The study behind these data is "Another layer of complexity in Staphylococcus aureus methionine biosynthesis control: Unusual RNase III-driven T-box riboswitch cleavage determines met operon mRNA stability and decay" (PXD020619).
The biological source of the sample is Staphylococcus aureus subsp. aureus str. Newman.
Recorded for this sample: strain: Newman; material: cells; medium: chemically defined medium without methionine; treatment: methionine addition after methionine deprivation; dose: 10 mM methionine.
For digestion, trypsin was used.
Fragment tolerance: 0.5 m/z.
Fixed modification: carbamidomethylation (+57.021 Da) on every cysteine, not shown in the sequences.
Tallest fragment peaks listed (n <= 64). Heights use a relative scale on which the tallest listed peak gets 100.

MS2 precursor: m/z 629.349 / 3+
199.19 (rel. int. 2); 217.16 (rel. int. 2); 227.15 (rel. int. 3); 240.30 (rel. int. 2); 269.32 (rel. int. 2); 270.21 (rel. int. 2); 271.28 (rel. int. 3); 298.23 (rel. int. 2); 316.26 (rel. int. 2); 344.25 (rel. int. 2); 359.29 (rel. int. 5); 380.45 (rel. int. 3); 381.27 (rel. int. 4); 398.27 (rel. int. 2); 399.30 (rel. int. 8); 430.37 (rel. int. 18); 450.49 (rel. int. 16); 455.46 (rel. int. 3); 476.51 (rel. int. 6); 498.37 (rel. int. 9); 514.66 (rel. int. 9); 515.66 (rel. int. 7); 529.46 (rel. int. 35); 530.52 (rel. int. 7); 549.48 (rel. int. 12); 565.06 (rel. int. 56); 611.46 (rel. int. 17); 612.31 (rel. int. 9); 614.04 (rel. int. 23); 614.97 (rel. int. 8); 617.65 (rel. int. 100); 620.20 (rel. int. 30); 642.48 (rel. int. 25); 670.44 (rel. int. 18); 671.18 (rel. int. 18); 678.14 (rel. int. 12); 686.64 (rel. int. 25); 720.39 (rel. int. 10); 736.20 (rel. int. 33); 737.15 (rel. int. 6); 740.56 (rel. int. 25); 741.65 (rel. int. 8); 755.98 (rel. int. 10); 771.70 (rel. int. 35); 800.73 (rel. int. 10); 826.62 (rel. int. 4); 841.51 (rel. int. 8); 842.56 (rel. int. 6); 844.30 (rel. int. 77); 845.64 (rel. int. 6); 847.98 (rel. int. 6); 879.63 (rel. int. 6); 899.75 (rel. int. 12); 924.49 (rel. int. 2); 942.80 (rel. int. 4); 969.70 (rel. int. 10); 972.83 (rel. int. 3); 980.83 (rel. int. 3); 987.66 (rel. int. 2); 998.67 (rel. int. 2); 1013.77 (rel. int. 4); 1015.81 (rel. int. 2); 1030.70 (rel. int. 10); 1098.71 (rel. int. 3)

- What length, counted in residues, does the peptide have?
  Residue count: 17.

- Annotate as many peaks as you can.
  y2-NH3 at 271.28, y3 at 359.29, b4-H2O at 398.27, b4-NH3 at 399.30, y4 at 430.37, y8^2+ at 450.49, b5-NH3 at 498.37, y9^2+ at 514.66, y5 at 529.46, y5 iso1 at 530.52, b10-H2O^2+ at 549.48, y10^2+ at 565.06, y6 at 642.48, b12-H2O^2+ at 670.44, y12^2+ at 686.64, y13^2+ at 736.20, y7 at 771.70, y14^2+ at 800.73, b8-H2O at 841.51, y15^2+ at 844.30, y16^2+ at 879.63, y8 at 899.75, b9 at 987.66

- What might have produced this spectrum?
  QASEVQDTKKEIVAALR [high]

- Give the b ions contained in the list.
  b9.